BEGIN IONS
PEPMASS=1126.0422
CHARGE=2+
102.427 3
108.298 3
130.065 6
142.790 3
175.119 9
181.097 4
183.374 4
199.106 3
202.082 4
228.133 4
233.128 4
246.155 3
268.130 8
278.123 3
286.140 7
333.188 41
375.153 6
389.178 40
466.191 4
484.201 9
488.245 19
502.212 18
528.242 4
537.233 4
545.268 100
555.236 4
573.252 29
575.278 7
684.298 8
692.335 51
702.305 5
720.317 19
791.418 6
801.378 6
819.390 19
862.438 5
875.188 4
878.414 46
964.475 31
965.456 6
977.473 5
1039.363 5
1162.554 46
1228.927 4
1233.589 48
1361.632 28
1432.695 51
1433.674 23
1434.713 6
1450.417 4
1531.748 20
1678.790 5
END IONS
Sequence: PTSSEAFVAQAGQVWFPDSAR
Assignment confidence: high
Other contenders: none in contention
Modifications: none
Molecular formula: C101H147N27O32
Explained intensity: 70%
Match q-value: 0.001
Specificity: one end was not made by the enzyme
Order not fixed by the main ion series: P1-T2, S4-E5, A9-Q10, G12-Q13, P17-D18
Marked peaks:
175.119	y1
181.097	b2-18
199.106	b2
228.133	int(QV)
246.155	y2
268.130	b3-18
286.140	b3
333.188	y3
375.153	int(SSEA)
484.201	b5-18
502.212	b5
528.242	y5-17
545.268	y5
555.236	b6-18
573.252	b6
692.335	y6
702.305	b7-18
720.317	b7
801.378	b8-18
819.390	b8
878.414	y7
977.473	y8
1162.554	y10
1233.589	y11
1432.695	y13
1531.748	y14

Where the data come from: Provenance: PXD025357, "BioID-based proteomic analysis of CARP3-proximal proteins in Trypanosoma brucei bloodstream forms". The sample was sourced from Trypanosoma brucei. The digest was prepared with trypsin. Spectra from Q Exactive. The peak lists were processed by MaxQuant, which moves fragments of known charge to their 1+ m/z.